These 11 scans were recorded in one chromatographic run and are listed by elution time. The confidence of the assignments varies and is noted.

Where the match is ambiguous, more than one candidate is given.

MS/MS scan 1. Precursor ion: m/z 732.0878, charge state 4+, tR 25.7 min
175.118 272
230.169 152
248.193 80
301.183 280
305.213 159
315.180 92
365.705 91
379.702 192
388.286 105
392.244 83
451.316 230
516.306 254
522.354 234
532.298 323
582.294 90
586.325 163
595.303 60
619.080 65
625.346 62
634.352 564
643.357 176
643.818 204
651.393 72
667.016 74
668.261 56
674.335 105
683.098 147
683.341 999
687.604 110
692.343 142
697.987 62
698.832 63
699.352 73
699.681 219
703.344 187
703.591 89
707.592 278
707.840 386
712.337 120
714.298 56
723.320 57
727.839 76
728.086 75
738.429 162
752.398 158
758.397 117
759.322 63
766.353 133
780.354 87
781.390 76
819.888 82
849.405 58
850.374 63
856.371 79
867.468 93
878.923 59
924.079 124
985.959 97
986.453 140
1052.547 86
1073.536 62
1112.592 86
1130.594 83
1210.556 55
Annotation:
mz,ion
305.213,intact tag
392.244,b1
451.316,y1
522.354,y2
532.298,b3-H3PO4
595.303,y8++
651.393,y3
698.832,b11-H3PO4++
707.592,precursor-H3PO4++++
707.840,y10-NH3++
727.839,precursor-NH3++++
728.086,precursor-NH3++++ iso1
738.429,y4
758.397,b5-H3PO4
819.888,b13-H3PO4++
849.405,y12++
856.371,b5
867.468,y5
985.959,y15++
986.453,y15++ iso1
1052.547,y7
1073.536,b8-H3PO4
Possible identities:
  [TMTpro]-SAS[Phospho]PEVSEGHENQHGQESEAK[TMTpro]	98%
Elemental formula: C105[13C]14H188N31[15N]4O48P
Protein's organism: Homo sapiens
Observed mass: 2924.322 Da
Residues the ladder does not order: A2-E5, S7-G9, H10-Q13, G15-Q16

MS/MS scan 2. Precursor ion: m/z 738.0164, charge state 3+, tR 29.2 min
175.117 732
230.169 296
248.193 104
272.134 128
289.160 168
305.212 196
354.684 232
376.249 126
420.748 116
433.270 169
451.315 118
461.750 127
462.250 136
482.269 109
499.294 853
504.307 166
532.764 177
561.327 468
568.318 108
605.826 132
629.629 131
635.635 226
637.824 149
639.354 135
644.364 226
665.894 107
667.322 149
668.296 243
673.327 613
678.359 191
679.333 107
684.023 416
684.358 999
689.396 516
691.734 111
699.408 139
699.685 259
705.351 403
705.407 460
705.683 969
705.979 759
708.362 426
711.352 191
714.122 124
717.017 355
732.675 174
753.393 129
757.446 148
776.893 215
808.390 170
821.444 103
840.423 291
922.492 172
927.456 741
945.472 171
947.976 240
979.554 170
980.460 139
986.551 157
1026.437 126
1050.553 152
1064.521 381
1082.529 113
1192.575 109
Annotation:
mz,ion
175.117,y1
272.134,y2-NH3
289.160,y2
305.212,intact tag
376.249,b1
433.270,b2
482.269,y4-NH3
499.294,y4
504.307,b3
532.764,y10-H3PO4++
561.327,b4
568.318,y5-H3PO4
637.824,b10++
639.354,y6-H3PO4
644.364,b5-CH4SO
705.351,precursor-H3PO4+++
705.683,precursor-H3PO4+++ iso1
708.362,b5
753.393,y7-H3PO4
757.446,b6-CH4SO
808.390,b14-H3PO4++
821.444,b6
840.423,y8-H3PO4
922.492,b7
927.456,y9-H3PO4
986.551,b8-CH4SO
1050.553,b8
1064.521,y10-H3PO4
1192.575,y11-H3PO4
Possible identities:
  [TMTpro]-AGAGM[Oxidation]ITQHSSNAS[Phospho]PINR	99%
Elemental formula: C81[13C]7H148N27[15N]2O33PS
Protein's organism: Homo sapiens
Observed mass: 2211.027 Da
Residues the ladder does not order: H9-S10, S11-S14, P15-I16

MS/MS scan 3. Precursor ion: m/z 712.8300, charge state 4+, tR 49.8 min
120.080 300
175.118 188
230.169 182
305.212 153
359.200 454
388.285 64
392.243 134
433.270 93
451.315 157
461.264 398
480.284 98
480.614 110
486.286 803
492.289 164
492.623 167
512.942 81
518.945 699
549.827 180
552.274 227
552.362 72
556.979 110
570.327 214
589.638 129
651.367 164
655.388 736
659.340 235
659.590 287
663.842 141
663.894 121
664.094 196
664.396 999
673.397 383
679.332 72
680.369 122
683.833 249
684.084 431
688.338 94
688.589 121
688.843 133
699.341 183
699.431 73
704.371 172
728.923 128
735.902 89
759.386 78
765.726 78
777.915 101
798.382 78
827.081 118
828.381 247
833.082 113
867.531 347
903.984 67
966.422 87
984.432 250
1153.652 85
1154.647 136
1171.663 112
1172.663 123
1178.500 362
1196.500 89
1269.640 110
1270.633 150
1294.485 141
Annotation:
mz,ion
120.080,immonium F
175.118,y1
305.212,intact tag
359.200,y3
392.243,b1
518.945,y10+++
552.274,b2
589.638,y12+++
688.338,precursor-H3PO4++++
688.589,precursor-H3PO4++++ iso1
688.843,precursor-H3PO4++++ iso2
699.341,b3
728.923,y10-H3PO4++
777.915,y10++
828.381,b4
984.432,b6-H3PO4
1294.485,b8
Possible identities:
  [TMTpro]-SC[Carbamidomethyl]FESS[Phospho]PDPELK[TMTpro]SRT[Phospho]PSR	45%
  [TMTpro]-SC[Carbamidomethyl]FES[Phospho]SPDPELK[TMTpro]SRT[Phospho]PSR	20%
  [TMTpro]-SC[Carbamidomethyl]FESS[Phospho]PDPELK[TMTpro]S[Phospho]RTPSR	15%
  [TMTpro]-SC[Carbamidomethyl]FES[Phospho]SPDPELK[TMTpro]S[Phospho]RTPSR	5%
Protein's organism: Homo sapiens
Observed mass: 2847.291 Da

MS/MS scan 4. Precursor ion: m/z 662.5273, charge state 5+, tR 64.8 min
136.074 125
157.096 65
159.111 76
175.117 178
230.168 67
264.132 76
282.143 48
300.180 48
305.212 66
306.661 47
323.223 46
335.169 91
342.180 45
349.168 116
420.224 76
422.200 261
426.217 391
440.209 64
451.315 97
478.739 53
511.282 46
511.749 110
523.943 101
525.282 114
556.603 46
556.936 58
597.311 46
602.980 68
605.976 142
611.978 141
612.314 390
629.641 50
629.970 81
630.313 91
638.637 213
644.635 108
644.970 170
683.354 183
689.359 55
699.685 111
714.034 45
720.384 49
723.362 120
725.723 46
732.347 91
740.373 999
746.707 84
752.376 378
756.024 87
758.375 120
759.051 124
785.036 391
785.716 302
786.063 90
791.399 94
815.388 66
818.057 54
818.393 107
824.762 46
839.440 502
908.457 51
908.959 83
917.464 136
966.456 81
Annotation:
mz,ion
136.074,immonium Y
157.096,int(VG)
175.117,y1
264.132,int(PPS-H2O)
282.143,int(PPS)
305.212,intact tag
306.661,y6++
342.180,y7++
349.168,b3-H3PO4++
420.224,y9++
426.217,y4
440.209,int(PPSAS)
511.749,b6-H3PO4++
525.282,y5
556.603,b8+++
556.936,b8+++ iso1
612.314,y6
644.635,b10+++
644.970,b10+++ iso1
683.354,y7
689.359,y15++
740.373,y8
839.440,y9
917.464,b10-H3PO4++
966.456,b10++
Possible identities:
  [TMTpro]-S[Phospho]RS[Phospho]PLDK[TMTpro]DTYPPSASVVGASVGGHR	90%
Elemental formula: C124[13C]14H226N36[15N]4O49P2
Protein's organism: Homo sapiens
Observed mass: 3307.600 Da
Residues the ladder does not order: S1-D8, T9-Y10, P11-V16, G22-H24

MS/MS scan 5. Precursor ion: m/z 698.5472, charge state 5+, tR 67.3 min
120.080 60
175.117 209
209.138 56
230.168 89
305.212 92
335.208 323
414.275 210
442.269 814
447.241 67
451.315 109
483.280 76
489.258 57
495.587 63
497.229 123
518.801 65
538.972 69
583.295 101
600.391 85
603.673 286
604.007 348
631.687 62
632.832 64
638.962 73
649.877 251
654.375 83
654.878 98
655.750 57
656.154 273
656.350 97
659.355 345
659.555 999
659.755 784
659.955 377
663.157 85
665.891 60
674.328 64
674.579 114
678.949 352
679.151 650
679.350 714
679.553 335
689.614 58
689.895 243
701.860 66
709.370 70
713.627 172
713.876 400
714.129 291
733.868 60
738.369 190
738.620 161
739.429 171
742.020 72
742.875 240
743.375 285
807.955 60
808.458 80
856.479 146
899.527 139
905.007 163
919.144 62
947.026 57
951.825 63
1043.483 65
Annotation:
mz,ion
175.117,y1
305.212,intact tag
335.208,y6++
414.275,a1
442.269,b1
447.241,b5++
483.280,y10-H3PO4++
518.801,y11-H3PO4++
583.295,b8++
632.832,b9++
654.375,y14-H3PO4++
654.878,y14-H3PO4++ iso1
678.949,precursor-H3PO4^5
679.151,precursor-H3PO4^5 iso1
679.350,precursor-H3PO4^5 iso2
679.553,precursor-H3PO4^5 iso3
689.895,y15-H3PO4++
739.429,y16-H3PO4++
742.875,b11-H3PO4++
743.375,b11-H3PO4++ iso1
807.955,y17-H3PO4++
808.458,y17-H3PO4++ iso1
856.479,y18-H3PO4++
905.007,y19-H3PO4++
Possible identities:
  [TMTpro]-HPPEQTNGVHT[Phospho]PPHVASALAGAVS[Phospho]PGALRR	85%
Elemental formula: C139[13C]7H237N45[15N]2O48P2
Observed mass: 3487.700 Da
Residues the ladder does not order: P2-Q5, T6-G8, H10-S24, P25-R29

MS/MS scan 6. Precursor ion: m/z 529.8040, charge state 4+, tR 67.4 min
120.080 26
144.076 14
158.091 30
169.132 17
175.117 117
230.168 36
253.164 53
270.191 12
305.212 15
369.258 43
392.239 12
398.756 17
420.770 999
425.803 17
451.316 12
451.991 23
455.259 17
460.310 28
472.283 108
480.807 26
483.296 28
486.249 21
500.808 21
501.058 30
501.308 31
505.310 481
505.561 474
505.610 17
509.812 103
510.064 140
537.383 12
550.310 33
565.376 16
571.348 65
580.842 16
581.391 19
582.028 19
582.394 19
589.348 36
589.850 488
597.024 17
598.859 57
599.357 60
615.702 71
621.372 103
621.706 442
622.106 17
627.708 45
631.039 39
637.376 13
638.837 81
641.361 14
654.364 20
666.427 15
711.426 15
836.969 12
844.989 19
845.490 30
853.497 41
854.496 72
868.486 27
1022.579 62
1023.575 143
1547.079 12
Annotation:
mz,ion
158.091,y1-NH3
175.117,y1
270.191,int(LR)
305.212,intact tag
369.258,b1++
420.770,y7++
425.803,b2++
455.259,y4-NH3
460.310,b3-H3PO4++
472.283,y4
505.310,precursor-H3PO4++++
505.561,precursor-H3PO4++++ iso1
550.310,y10++
571.348,y5
589.850,b6-H3PO4++
638.837,b6++
641.361,y12-H3PO4++
Possible identities:
  [TMTpro]-K[TMTpro]LS[Phospho]SGDLRVPVTR	98%
Elemental formula: C77[13C]14H161N22[15N]4O28P
Observed mass: 2115.187 Da
Residues the ladder does not order: S4-D6, L7-R8, P10-T12

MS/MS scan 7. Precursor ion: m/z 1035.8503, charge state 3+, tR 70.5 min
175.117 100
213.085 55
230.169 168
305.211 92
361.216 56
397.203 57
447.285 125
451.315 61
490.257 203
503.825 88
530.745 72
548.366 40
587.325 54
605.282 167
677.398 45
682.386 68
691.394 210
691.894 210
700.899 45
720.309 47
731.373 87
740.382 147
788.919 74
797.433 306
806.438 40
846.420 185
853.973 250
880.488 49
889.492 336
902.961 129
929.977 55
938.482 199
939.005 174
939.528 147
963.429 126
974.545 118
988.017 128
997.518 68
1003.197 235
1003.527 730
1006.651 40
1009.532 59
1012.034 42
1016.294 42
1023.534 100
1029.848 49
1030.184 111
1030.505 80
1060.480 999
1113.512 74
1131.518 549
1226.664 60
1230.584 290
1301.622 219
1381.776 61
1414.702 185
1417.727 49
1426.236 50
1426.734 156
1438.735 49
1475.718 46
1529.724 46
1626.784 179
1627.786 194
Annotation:
mz,ion
175.117,y1
213.085,int(PD)
305.211,intact tag
361.216,y3
397.203,int(PDLA)
447.285,b3-H3PO4++
490.257,y4
503.825,b4-H3PO4++
530.745,y10++
587.325,b5-H2O++
605.282,y5
691.394,b8-H3PO4++
691.894,b8-H3PO4++ iso1
720.309,y6
731.373,b8-H2O++
740.382,b8++
797.433,b10-H3PO4++
846.420,b10++
853.973,b11-H3PO4++
889.492,b12-H3PO4++
902.961,b11++
938.482,b12++
963.429,y9
974.545,b14-H3PO4++
988.017,b13++
1003.197,precursor-H3PO4+++
1003.527,precursor-H3PO4+++ iso1
1006.651,b4-H3PO4
1023.534,b14++
1029.848,precursor-H2O+++
1030.184,precursor-H2O+++ iso1
1060.480,y10
1113.512,y11-H2O
1131.518,y11
1230.584,y12
1301.622,y13
1381.776,b8-H3PO4
1414.702,y14
1529.724,y15
1626.784,y16
1627.786,y16 iso1
Possible identities:
  [TMTpro]-S[Phospho]K[TMTpro]SISSSNPDLAVAPGSVDDEVSR	75%
  [TMTpro]-SK[TMTpro]S[Phospho]ISSSNPDLAVAPGSVDDEVSR	20%
Observed mass: 3104.529 Da

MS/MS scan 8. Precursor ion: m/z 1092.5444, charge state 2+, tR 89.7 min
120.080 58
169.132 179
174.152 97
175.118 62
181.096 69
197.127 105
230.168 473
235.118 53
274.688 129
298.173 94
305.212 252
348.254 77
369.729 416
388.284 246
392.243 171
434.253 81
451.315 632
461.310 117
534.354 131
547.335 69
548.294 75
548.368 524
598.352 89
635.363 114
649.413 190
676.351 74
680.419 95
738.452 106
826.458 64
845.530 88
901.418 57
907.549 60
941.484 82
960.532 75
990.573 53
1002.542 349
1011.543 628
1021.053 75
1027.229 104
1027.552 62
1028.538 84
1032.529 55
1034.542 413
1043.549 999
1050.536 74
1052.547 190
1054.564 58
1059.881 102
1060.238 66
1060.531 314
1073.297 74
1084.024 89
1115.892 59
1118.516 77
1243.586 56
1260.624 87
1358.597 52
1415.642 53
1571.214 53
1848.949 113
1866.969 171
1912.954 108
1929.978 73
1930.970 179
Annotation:
mz,ion
305.212,intact tag
392.243,b1
451.315,y1
534.354,y2-CH4SO
548.294,b3-H3PO4
598.352,y2
676.351,b4-H3PO4
826.458,y4
941.484,y5
990.573,y6-CH4SO
1032.529,b7-H3PO4
1043.549,precursor-H3PO4++
1054.564,y6
1060.531,precursor-CH4SO++
1084.024,precursor-NH3++
1243.586,b8
1260.624,b9-H3PO4
1358.597,b9
Possible identities:
  [TMTpro]-SSS[Phospho]QENLLDEVM[Oxidation]K[TMTpro]	55%
  [TMTpro]-SS[Phospho]SQENLLDEVM[Oxidation]K[TMTpro]	30%
Protein's organism: Homo sapiens
Observed mass: 2183.074 Da

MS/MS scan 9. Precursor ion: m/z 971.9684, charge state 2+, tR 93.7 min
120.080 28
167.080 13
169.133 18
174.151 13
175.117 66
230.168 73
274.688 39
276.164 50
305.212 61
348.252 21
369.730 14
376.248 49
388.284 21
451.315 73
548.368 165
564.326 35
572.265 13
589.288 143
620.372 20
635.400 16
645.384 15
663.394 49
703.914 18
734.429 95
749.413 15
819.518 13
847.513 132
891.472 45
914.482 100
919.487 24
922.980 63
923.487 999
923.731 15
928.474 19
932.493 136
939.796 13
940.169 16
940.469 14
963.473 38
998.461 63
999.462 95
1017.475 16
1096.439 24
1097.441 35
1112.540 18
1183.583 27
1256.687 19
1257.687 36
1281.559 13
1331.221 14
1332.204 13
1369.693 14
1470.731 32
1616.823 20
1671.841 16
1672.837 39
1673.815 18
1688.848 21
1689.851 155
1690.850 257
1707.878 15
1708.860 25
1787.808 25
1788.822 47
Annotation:
mz,ion
175.117,y1
276.164,y2
305.212,intact tag
348.252,a1
376.248,b1
564.326,b3
572.265,y5-NH3
589.288,y5
635.400,a4
645.384,b4-H2O
663.394,b4
734.429,b5
819.518,a6
847.513,b6
922.980,precursor-H3PO4++
998.461,y9-H3PO4
1096.439,y9
1256.687,b10-H3PO4
Possible identities:
  [TMTpro]-ATSVALPGWS[Phospho]PSETR	99%
Elemental formula: C76[13C]7H133N20[15N]2O29P
Protein's organism: Homo sapiens
Observed mass: 1941.922 Da
Residues the ladder does not order: T2-S3, P7-S10, P11-E13

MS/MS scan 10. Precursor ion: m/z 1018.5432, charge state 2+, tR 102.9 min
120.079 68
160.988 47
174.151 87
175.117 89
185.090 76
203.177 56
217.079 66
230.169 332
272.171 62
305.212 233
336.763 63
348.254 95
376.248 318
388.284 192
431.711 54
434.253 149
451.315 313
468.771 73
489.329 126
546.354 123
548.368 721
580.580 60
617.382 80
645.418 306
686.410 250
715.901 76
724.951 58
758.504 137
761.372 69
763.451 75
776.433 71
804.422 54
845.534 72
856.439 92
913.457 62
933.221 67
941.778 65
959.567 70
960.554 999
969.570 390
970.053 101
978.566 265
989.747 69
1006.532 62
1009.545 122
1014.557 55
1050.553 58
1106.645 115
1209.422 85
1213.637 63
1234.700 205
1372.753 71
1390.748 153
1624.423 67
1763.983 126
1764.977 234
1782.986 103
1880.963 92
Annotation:
mz,ion
120.079,immonium F
305.212,intact tag
348.254,a1
376.248,b1
451.315,y1
489.329,b2
546.354,b3
548.368,y2
617.382,y3-H3PO4
645.418,b4
758.504,b5
845.534,b6
959.567,b7
969.570,precursor-H3PO4++
1009.545,precursor-H2O++
1106.645,b8
1234.700,b9
1390.748,b11-H3PO4
Possible identities:
  [TMTpro]-ALGVISNFQSS[Phospho]PK[TMTpro]	98%
Elemental formula: C76[13C]14H149N18[15N]4O28P
Protein's organism: Homo sapiens
Observed mass: 2035.072 Da
Residues the ladder does not order: S10-S11

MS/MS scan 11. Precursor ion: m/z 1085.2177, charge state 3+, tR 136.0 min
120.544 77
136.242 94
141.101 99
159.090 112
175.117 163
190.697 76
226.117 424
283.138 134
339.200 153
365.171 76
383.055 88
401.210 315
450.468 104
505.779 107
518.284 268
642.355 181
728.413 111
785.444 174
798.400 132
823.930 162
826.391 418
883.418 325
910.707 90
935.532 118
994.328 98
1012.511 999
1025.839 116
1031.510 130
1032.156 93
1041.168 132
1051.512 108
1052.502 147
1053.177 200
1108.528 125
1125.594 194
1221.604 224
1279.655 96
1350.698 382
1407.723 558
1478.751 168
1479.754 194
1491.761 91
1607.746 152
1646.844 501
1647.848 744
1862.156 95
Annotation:
mz,ion
159.090,immonium W
175.117,y1
226.117,int(PQ)
283.138,int(GPQ)
339.200,int(PQL)
401.210,y3
518.284,b3-H3PO4
642.355,y5
728.413,b5-H3PO4
785.444,b6-H3PO4
798.400,a5
823.930,y15++
826.391,b5
883.418,b6
1012.511,y8
1051.512,b8
1108.528,b9
1125.594,y9
1221.604,b10
1350.698,y11
1407.723,y12
1478.751,y13
1479.754,y13 iso1
1607.746,b14
1646.844,y15
1647.848,y15 iso1
Possible identities:
  [TMTpro]-GSS[Phospho]PLGPAGLGAEEPAAGPQLPSWLQPER	75%
  [TMTpro]-GS[Phospho]SPLGPAGLGAEEPAAGPQLPSWLQPER	15%
Protein's organism: Homo sapiens
Observed mass: 3252.631 Da

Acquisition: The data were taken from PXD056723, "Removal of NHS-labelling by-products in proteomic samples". Organisms in this study: Homo sapiens and Bos taurus. The study develops a post-labelling treatment to reverse over-labelling of serine, threonine and tyrosine residues by NHS-ester isobaric (TMT) reagents, aiming to improve identification and quantitation. A BSA/casein digest was treated with methanol, ammonium hydroxide, hydroxylamine or methylamine, and TMTpro-labelled Expi293 human cell peptides were quenched with Tris, hydroxylamine or methylamine, then pooled and phospho-enriched to test compatibility with phosphopeptides. Conditions of this sample: strain: Expi293; material: cell line tryptic peptides; treatment: pooled quench conditions; extract: phosphopeptide enriched (Zr IMAC); pooled channels: Tris, hydroxylamine, methylamine quench. Digestion protease: trypsin. Measured on Orbitrap Ascend (HCD).